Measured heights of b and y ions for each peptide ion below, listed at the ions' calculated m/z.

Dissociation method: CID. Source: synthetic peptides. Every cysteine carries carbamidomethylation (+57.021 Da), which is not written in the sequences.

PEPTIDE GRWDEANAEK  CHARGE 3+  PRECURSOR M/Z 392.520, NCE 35
147.113 11 y1
174.100 1 y3²⁺
214.130 5 b2
231.121 6 y4²⁺
258.122 6 b4²⁺
266.640 7 y5²⁺
276.155 4 y2
322.643 20 b5²⁺
331.161 4 y6²⁺
347.193 15 y3
358.162 38 b6²⁺
388.675 1 y7²⁺
400.209 2 b3
415.183 8 b7²⁺
450.702 3 b8²⁺
461.235 36 y4
481.714 3 y8²⁺
515.223 100 b9²⁺
515.236 100 b4
532.273 19 y5
559.765 1 y9²⁺
644.279 6 b5
661.315 2 y6
715.316 2 b6
776.342 1 y7
829.359 1 b7
900.396 1 b8

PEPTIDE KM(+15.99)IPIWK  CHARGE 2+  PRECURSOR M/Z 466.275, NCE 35
147.113 9 y1
272.168 1 y4²⁺
276.138 5 b2
300.183 1 b5²⁺
328.710 1 y5²⁺
333.192 30 y2
389.222 14 b3
393.223 2 b6²⁺
402.228 2 y6²⁺
446.276 2 y3
486.274 1 b4
543.329 42 y4
599.359 34 b5
656.413 38 y5
785.438 43 b6
803.448 100 y6

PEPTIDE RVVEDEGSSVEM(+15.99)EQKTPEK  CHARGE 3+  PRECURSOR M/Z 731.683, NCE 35
256.177 3 b2
276.155 6 y2
300.161 1 b5²⁺
301.679 1 y5²⁺
355.245 18 b3
364.682 2 b6²⁺
365.708 2 y6²⁺
373.208 79 y3
393.193 4 b7²⁺
430.230 5 y7²⁺
436.709 1 b8²⁺
474.256 48 y4
480.225 2 b9²⁺
484.288 17 b4
503.747 19 y8²⁺
529.759 3 b10²⁺
568.269 13 y9²⁺
594.281 6 b11²⁺
599.315 79 b5
602.351 20 y5
617.803 8 y10²⁺
661.319 10 y11²⁺
667.798 6 b12²⁺
704.835 64 y12²⁺
728.357 1 b6
785.379 21 b7
796.349 8 b14²⁺
797.867 43 y14²⁺
855.380 16 y15²⁺
859.452 24 y7
860.396 29 b15²⁺
872.411 26 b8
910.920 100 b16²⁺
959.443 42 b9
959.447 42 b17²⁺
1006.487 21 y8
1018.970 11 y18²⁺
1023.968 49 b18²⁺
1058.511 48 b10
1135.530 24 y9
1187.554 38 b11
1234.598 3 y10
1321.630 2 y11
1334.589 6 b12
1463.632 9 b13
1465.684 4 y13
1591.690 7 b14
1594.726 1 y14
1719.785 1 b15

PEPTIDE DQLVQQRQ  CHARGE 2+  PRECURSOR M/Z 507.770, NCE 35
147.076 4 y1
244.093 57 b2
280.151 1 y4²⁺
303.178 8 y2
357.177 12 b3
386.227 4 y6²⁺
431.236 18 y3
434.735 10 b7²⁺
450.257 35 y7²⁺
456.245 17 b4
559.295 100 y4
584.304 5 b5
658.363 19 y5
712.362 4 b6
771.447 39 y6
868.464 14 b7

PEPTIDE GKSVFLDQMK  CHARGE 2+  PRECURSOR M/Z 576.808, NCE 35
186.124 7 b2
260.150 6 b5²⁺
273.156 2 b3
278.153 1 y2
372.224 28 b4
374.205 1 b7²⁺
391.199 1 y6²⁺
406.212 7 y3
438.235 5 b8²⁺
484.250 8 y8²⁺
519.293 4 b5
521.239 9 y4
548.297 2 y9²⁺
632.377 4 b6
634.323 11 y5
747.404 12 b7
781.391 100 y6
875.462 2 b8
880.460 14 y7
967.492 41 y8
1006.503 8 b9

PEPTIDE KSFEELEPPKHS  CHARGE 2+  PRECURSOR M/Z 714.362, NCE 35
216.134 1 b2
243.109 13 y2
347.680 1 y6²⁺
363.203 1 b3
371.204 2 y3
404.222 1 y7²⁺
432.211 1 b7²⁺
468.257 3 y4
480.737 1 b8²⁺
492.245 3 b4
529.264 2 b9²⁺
533.264 1 y9²⁺
565.309 100 y5
593.311 1 b10²⁺
606.798 4 y10²⁺
621.288 5 b5
650.314 19 y11²⁺
661.841 23 b11²⁺
694.352 3 y6
734.372 10 b6
807.436 6 y7
863.415 89 b7
936.479 6 y8
960.467 5 b8
1057.520 1 b9
1065.521 3 y9
1185.615 39 b10
1212.589 4 y10
1299.622 7 y11

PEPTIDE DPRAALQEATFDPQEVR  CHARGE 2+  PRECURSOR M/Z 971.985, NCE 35
274.187 1 y2
369.188 1 b3
403.230 1 y3
440.225 1 b4
441.227 1 b8²⁺
496.246 1 y8²⁺
511.262 1 b5
527.270 1 b10²⁺
531.289 1 y4
531.764 1 y9²⁺
596.286 1 y10²⁺
624.346 1 b6
628.341 13 y5
658.318 1 b12²⁺
660.315 1 y11²⁺
706.844 1 b13²⁺
743.368 1 y6
752.376 1 y13²⁺
752.405 1 b7
865.945 1 y15²⁺
881.448 1 b8
890.437 1 y7
914.471 100 y16²⁺
952.485 1 b9
991.484 1 y8
1053.532 1 b10
1062.521 1 y9
1200.601 11 b11
1315.628 5 b12
1319.623 1 y11
1412.680 1 b13
1432.707 1 y12
1503.744 1 y13
1540.739 1 b14
1574.781 1 y14
1669.782 1 b15
1730.882 1 y15
1768.850 1 b16

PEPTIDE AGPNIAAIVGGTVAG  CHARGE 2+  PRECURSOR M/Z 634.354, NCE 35
226.119 1 b3
246.145 2 y3
340.162 4 b4
347.193 2 y4
404.214 9 y5
453.246 14 b5
461.235 55 y6
524.283 16 b6
560.304 100 y7
595.320 21 b7
673.388 21 y8
708.404 99 b8
744.425 15 y9
807.472 85 b9
815.462 17 y10
864.494 20 b10
921.515 4 b11
928.546 3 y11
1022.563 7 b12
1042.589 1 y12
1121.631 14 b13
1139.642 1 y13
1192.668 1 b14
1196.663 1 y14

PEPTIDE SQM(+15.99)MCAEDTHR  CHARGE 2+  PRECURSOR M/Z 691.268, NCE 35
216.098 8 b2
312.178 11 y2
363.133 17 b3
413.226 22 y3
494.174 12 b4
510.205 1 y8²⁺
528.253 58 y4
583.723 100 y9²⁺
604.212 5 b10²⁺
647.752 24 y10²⁺
654.204 11 b5
657.295 67 y5
725.242 4 b6
728.332 43 y6
854.284 17 b7
888.363 83 y7
969.311 15 b8
1019.403 47 y8
1070.359 15 b9
1166.439 29 y9
1207.418 26 b10